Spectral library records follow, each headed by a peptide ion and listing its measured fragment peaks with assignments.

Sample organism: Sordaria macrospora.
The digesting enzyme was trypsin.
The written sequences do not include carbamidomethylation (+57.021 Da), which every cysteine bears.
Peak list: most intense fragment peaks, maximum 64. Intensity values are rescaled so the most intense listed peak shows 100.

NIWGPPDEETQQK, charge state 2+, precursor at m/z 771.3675
1071.4940		100.0 y9
200.1391		95.7 a2
1128.5175		91.5 y10
536.2515		76.0 y9++
159.0915		51.8 imm W
228.1338		48.0 b2
974.4420		41.5 y8
1314.5951		35.0 y11
471.2346		25.2 b4
414.2131		15.9 b3
762.3647		12.8 y6
504.2769		10.6 y4
633.3247		9.7 y5
877.3914		8.6 y7
183.1126		8.3
1053.4852		7.7 y9-H2O
155.1180		6.8
129.1020		6.3 y1-H2O
244.1084		6.2 internal WG
1110.5083		5.6 y10-H2O
568.2150		5.6
147.1130		5.5 y1
259.1215		5.1
369.1926		5.1
982.4051		5.1
227.0815		4.6
925.3854		4.5
797.3319		4.4
487.7252		4.4 y8++
1111.4761		4.4
275.1702		4.3 y2
1054.4681		4.1 y9-NH3
132.0804		3.8
127.0864		3.8 internal GP-CO
943.3995		3.7
719.3370		3.7
310.1381		3.7 internal PPD
386.2050		3.6 y3-NH3
141.1019		3.6
854.3464		3.6
657.8029		3.5 y11++
454.2087		3.4 b4-NH3
258.1454		3.3 y2-NH3
1297.5583		3.3 y11-NH3
341.1589		3.2 internal WGP
257.1619		3.2 y2-H2O
564.7638		3.2 y10++
240.1344		3.1
170.0595		3.0
155.0814		3.0 internal GP
358.1531		2.8
130.0861		2.6 y1-NH3
403.2300		2.5 y3
439.1810		2.4 internal PPDE
197.3604		2.3
267.1449		2.2
301.8320		2.2
436.1978		2.1
120.0807		2.0
527.2462		1.9 y9-H2O++
527.7366		1.8 y9-NH3++
669.2653		1.7
285.1560		1.7
1315.5786		1.7
Est. probability: 99%

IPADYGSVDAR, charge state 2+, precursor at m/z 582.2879
246.1555		100.0 y2
953.4311		93.8 y9
882.3937		83.0 y8
767.3667		61.1 y7
525.7455		60.8 y10++
604.3033		57.4 y6
284.1240		47.7 internal PAD
86.0966		33.4 imm L/I
169.0969		33.1 internal PA
141.1022		32.2 internal PA-CO
1050.4861		27.9 y10
211.1436		19.7 b2
805.3367		17.3
183.1489		16.8 a2
419.1934		13.5
447.1879		12.1 internal PADY
547.2839		10.0 y5
397.2055		7.5 b4
175.1186		7.1 y1
196.9000		6.6
532.2767		5.2
504.2089		4.8 internal PADYG
282.1812		4.3 b3
516.7430		4.0 y10-H2O++
361.1818		3.7 y3
136.0754		3.2 imm Y
918.4231		3.1 b9
787.3258		2.4
126.4782		2.3
1127.9980		2.0
229.1319		1.9 y2-NH3
460.2468		1.8 y4
573.2360		1.6
126.4534		1.6
557.3715		1.5
126.0550		1.4
542.2949		1.3
96.2589		1.2
169.0824		1.2
126.4690		1.1
117.0294		1.1
82.8748		1.0
Est. probability: 99%